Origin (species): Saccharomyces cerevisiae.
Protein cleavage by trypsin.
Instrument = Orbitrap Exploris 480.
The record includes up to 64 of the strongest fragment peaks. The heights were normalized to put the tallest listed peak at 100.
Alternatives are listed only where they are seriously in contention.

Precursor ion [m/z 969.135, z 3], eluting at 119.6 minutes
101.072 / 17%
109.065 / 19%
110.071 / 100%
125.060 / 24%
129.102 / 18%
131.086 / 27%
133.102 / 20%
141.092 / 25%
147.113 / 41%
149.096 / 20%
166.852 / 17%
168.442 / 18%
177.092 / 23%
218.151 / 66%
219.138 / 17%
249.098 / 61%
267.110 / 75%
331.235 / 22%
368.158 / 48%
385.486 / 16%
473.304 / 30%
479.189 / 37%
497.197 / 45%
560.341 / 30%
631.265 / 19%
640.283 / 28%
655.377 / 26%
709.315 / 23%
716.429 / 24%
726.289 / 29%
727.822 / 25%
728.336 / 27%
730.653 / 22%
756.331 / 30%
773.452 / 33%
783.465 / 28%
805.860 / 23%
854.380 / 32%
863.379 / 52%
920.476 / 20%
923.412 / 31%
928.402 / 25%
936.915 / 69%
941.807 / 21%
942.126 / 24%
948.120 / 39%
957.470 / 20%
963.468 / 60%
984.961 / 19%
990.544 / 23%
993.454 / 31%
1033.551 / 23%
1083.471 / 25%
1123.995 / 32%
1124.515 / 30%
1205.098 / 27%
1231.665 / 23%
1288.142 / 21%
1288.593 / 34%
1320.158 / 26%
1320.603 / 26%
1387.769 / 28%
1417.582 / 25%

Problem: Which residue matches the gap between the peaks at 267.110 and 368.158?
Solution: Taking the difference yields 101.048, in agreement with threonine (T), residue mass 101.048.

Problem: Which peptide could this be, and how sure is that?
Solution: [+42.0106]-SHTETQTQQSHFGVDFLM[+15.9949]GGVSAAIAK
Match confidence: very strong, 99%

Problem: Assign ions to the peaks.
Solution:
m/z 101.072: immonium Q
m/z 110.071: immonium H
m/z 129.102: y1-H2O
m/z 147.113: y1
m/z 218.151: y2
m/z 267.110: b2
m/z 331.235: y3
m/z 368.158: b3
m/z 473.304: y5
m/z 479.189: b4-H2O
m/z 497.197: b4
m/z 560.341: y6
m/z 716.429: y8
m/z 727.822: b12++
m/z 756.331: b13++
m/z 773.452: y9
m/z 805.860: b14++
m/z 854.380: b15-H2O++
m/z 863.379: b15++
m/z 920.476: y10
m/z 928.402: b16-NH3++
m/z 936.915: b16++
m/z 963.468: prec-NH3+++
m/z 993.454: b17++
m/z 1083.471: b9
m/z 1123.995: b20++
m/z 1205.098: y23++
m/z 1231.665: y13-CH4SO
m/z 1288.142: y25-CH4SO++
m/z 1320.158: y25++
m/z 1387.769: y15-CH4SO